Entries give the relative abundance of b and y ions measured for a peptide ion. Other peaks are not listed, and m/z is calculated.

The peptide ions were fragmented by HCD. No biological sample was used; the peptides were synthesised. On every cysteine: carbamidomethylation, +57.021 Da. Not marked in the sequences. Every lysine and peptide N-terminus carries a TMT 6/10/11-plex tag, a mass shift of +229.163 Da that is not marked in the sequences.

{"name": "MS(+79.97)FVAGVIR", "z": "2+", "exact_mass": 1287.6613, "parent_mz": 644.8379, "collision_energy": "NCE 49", "data": [[175.119, 100, "y1"], [288.203, 12, "y2"], [361.211, 30, "b1"], [387.271, 3, "y3"], [444.293, 9, "y4"], [515.330, 11, "y5"], [528.209, 2, "b2"], [614.398, 7, "y6"], [675.277, 1, "b3"], [761.467, 7, "y7"], [774.346, 3, "b4"], [845.383, 1, "b5"], [902.404, 1, "b6"]]}

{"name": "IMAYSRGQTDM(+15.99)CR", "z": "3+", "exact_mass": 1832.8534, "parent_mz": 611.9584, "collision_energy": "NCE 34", "data": [[175.119, 23, "y1"], [335.150, 6, "y2"], [343.254, 16, "b1"], [474.295, 9, "b2"], [476.268, 19, "b6²⁺"], [482.185, 19, "y3"], [504.779, 4, "b7²⁺"], [545.332, 26, "b3"], [568.808, 5, "b8²⁺"], [597.212, 3, "y4"], [619.332, 6, "b9²⁺"], [676.845, 100, "b10²⁺"], [698.260, 5, "y5"], [708.395, 17, "b4"], [746.310, 7, "y12²⁺"], [750.363, 10, "b11²⁺"], [795.427, 7, "b5"], [830.378, 6, "b12²⁺"], [883.340, 5, "y7"]]}

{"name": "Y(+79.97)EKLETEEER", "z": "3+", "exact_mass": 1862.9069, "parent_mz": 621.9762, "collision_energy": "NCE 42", "data": [[175.119, 96, "y1"], [304.162, 100, "y2"], [433.204, 22, "y3"], [473.200, 15, "b1"], [480.254, 17, "b3²⁺"], [536.796, 17, "b4²⁺"], [562.247, 7, "y4"], [601.317, 37, "b5²⁺"], [602.242, 15, "b2"], [631.843, 12, "y8²⁺"], [651.841, 6, "b6²⁺"], [663.294, 29, "y5"], [696.364, 5, "y9²⁺"], [716.362, 22, "b7²⁺"], [780.884, 19, "b8²⁺"], [792.337, 14, "y6"], [845.405, 32, "b9²⁺"], [905.421, 11, "y7"]]}

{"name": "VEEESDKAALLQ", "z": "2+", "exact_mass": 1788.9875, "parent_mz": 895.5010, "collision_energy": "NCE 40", "data": [[147.076, 31, "y1"], [260.160, 14, "y2"], [329.239, 83, "b1"], [458.281, 64, "b2"], [587.324, 42, "b3"], [638.345, 56, "b7²⁺"], [673.864, 88, "b8²⁺"], [709.382, 100, "b9²⁺"], [716.366, 35, "b4"], [765.924, 33, "b10²⁺"], [803.398, 11, "b5"], [822.466, 6, "b11²⁺"], [872.577, 14, "y6"], [918.425, 76, "b6"], [987.604, 2, "y7"], [1275.683, 4, "b7"], [1332.721, 2, "y10"], [1346.720, 9, "b8"], [1417.757, 2, "b9"], [1461.763, 2, "y11"]]}

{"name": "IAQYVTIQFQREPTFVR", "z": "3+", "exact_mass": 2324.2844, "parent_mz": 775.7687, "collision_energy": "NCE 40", "data": [[175.119, 100, "y1"], [274.187, 9, "y2"], [343.254, 46, "b1"], [414.291, 35, "b2"], [421.256, 7, "y3"], [452.754, 1, "y7²⁺"], [516.783, 1, "y8²⁺"], [522.303, 4, "y4"], [542.350, 82, "b3"], [590.317, 3, "y9²⁺"], [619.356, 59, "y5"], [705.413, 63, "b4"], [710.888, 2, "y11²⁺"], [748.399, 12, "y6"], [761.412, 7, "y12²⁺"], [789.454, 3, "b11²⁺"], [804.482, 28, "b5"], [810.946, 2, "y13²⁺"], [853.975, 4, "b12²⁺"], [892.478, 3, "y14²⁺"], [902.501, 2, "b13²⁺"], [904.500, 4, "y7"], [905.529, 28, "b6"], [953.025, 2, "b14²⁺"], [956.507, 2, "y15²⁺"], [992.026, 4, "y16²⁺"], [1018.613, 5, "b7"], [1026.559, 2, "b15²⁺"], [1076.094, 7, "b16²⁺"], [1146.672, 5, "b8"], [1307.686, 2, "y10"], [1420.770, 2, "y11"], [1421.799, 3, "b10"], [1521.817, 2, "y12"]]}

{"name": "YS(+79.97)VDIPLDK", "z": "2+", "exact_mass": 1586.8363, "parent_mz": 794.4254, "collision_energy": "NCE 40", "data": [[376.276, 100, "y1"], [393.234, 32, "b1"], [491.303, 16, "y2"], [560.232, 3, "b2"], [604.387, 6, "y3"], [701.440, 82, "y4"], [774.327, 9, "b4"], [814.524, 22, "y5"], [887.411, 2, "b5"], [929.551, 7, "y6"], [1028.619, 3, "y7"]]}

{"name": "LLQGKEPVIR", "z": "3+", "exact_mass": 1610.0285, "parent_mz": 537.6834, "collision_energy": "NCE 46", "data": [[175.119, 100, "y1"], [288.203, 9, "y2"], [343.254, 70, "b1"], [387.271, 3, "y3"], [456.338, 45, "b2"], [484.324, 83, "y4"], [499.842, 34, "b5²⁺"], [564.363, 45, "b6²⁺"], [578.356, 5, "y8²⁺"], [584.397, 21, "b3"], [612.889, 14, "b7²⁺"], [613.367, 9, "y5"], [634.898, 11, "y9²⁺"], [641.418, 15, "b4"], [662.424, 5, "b8²⁺"], [1027.646, 9, "y7"], [1155.705, 4, "y8"], [1224.772, 2, "b7"]]}

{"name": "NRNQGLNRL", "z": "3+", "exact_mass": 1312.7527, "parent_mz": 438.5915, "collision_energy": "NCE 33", "data": [[132.102, 16, "y1"], [250.661, 47, "b2²⁺"], [288.203, 5, "y2"], [307.682, 32, "b3²⁺"], [344.213, 21, "b1"], [371.712, 21, "b4²⁺"], [400.222, 58, "b5²⁺"], [402.246, 100, "y3"], [456.764, 68, "b6²⁺"], [485.781, 5, "y8²⁺"], [500.314, 11, "b2"], [513.786, 89, "b7²⁺"], [515.330, 37, "y4"], [572.352, 95, "y5"], [614.357, 11, "b3"], [700.410, 21, "y6"], [814.453, 21, "y7"]]}

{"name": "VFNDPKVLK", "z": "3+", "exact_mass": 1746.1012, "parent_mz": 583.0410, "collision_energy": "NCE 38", "data": [[329.239, 9, "b1"], [376.276, 10, "y1"], [473.347, 2, "y4²⁺"], [476.307, 3, "b2"], [489.360, 5, "y2"], [521.873, 100, "y5²⁺"], [579.387, 1, "y6²⁺"], [580.347, 2, "b6²⁺"], [588.428, 4, "y3"], [590.350, 3, "b3"], [629.882, 2, "b7²⁺"], [686.424, 2, "b8²⁺"], [705.377, 43, "b4"], [709.942, 5, "y8²⁺"]]}

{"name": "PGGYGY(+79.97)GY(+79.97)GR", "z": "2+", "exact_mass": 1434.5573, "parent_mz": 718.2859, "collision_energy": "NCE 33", "data": [[175.119, 100, "y1"], [232.140, 60, "y2"], [384.244, 71, "b2"], [441.266, 73, "b3"], [475.170, 13, "y3"], [532.192, 34, "y4"], [604.329, 90, "b4"], [661.351, 44, "b5"], [775.221, 16, "y5"], [832.243, 61, "y6"], [904.380, 60, "b6"], [961.402, 44, "b7"], [995.306, 29, "y7"], [1052.328, 40, "y8"], [1109.349, 34, "y9"], [1204.432, 38, "b8"], [1261.453, 58, "b9"]]}

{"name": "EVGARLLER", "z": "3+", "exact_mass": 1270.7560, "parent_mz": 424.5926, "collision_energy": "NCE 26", "data": [[175.119, 52, "y1"], [265.668, 2, "y4²⁺"], [304.162, 5, "y2"], [359.213, 11, "b1"], [371.724, 14, "b5²⁺"], [407.748, 1, "y7²⁺"], [417.246, 11, "y3"], [428.266, 4, "b6²⁺"], [457.283, 22, "y8²⁺"], [458.281, 7, "b2"], [484.808, 15, "b7²⁺"], [515.303, 10, "b3"], [530.330, 14, "y4"], [549.329, 100, "b8²⁺"], [586.340, 7, "b4"]]}

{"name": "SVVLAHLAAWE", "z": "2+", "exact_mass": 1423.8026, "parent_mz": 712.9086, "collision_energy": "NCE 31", "data": [[317.202, 1, "b1"], [334.140, 10, "y2"], [405.177, 2, "y3"], [416.271, 2, "b2"], [418.763, 100, "b6²⁺"], [475.305, 64, "b7²⁺"], [476.214, 1, "y4"], [510.824, 100, "b8²⁺"], [515.339, 5, "b3"], [546.342, 96, "b9²⁺"], [589.298, 2, "y5"], [628.423, 9, "b4"], [639.382, 8, "b10²⁺"], [699.460, 36, "b5"], [726.357, 2, "y6"], [836.519, 9, "b6"], [949.603, 3, "b7"], [1020.640, 2, "b8"], [1091.677, 2, "b9"]]}

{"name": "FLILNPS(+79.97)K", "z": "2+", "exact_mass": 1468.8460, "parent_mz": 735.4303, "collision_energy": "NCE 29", "data": [[376.276, 67, "y1"], [377.239, 37, "b1"], [490.323, 61, "b2"], [543.274, 5, "y2"], [603.407, 88, "b3"], [640.327, 29, "y3"], [716.491, 76, "b4"], [754.370, 7, "y4"], [830.534, 100, "b5"], [867.454, 12, "y5"], [980.538, 7, "y6"], [1093.622, 6, "y7"]]}